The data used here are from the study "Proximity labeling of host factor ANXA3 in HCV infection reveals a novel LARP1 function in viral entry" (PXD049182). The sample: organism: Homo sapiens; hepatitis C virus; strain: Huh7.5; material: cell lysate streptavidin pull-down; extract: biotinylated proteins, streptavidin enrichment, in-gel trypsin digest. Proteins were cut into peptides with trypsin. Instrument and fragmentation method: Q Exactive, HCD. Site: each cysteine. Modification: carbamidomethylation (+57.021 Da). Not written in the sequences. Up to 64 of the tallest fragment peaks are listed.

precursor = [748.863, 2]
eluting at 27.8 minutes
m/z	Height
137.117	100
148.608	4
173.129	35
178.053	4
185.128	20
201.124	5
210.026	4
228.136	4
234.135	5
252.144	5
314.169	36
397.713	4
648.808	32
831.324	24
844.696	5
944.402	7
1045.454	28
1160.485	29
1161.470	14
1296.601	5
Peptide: SIK[Label:13C(6)15N(2)]DTICNQDER[Label:13C(6)15N(4)] (99%)
PTMs: a heavy SILAC label on K3 and a heavy SILAC label on R12; Share of listed intensity explained: 61%; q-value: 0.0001; From protein: Coronin-1C (CORO1C, Q9ULV4)
Peak identities:
* 173.129 = a2
* 185.128 = y1
* 201.124 = b2
* 252.144 = int. K[Label:13C(6)15N(2)]D
* 314.169 = y2
* 648.808 = y10^2
* 831.324 = y6
* 944.402 = y7
* 1045.454 = y8
* 1160.485 = y9
* 1296.601 = y10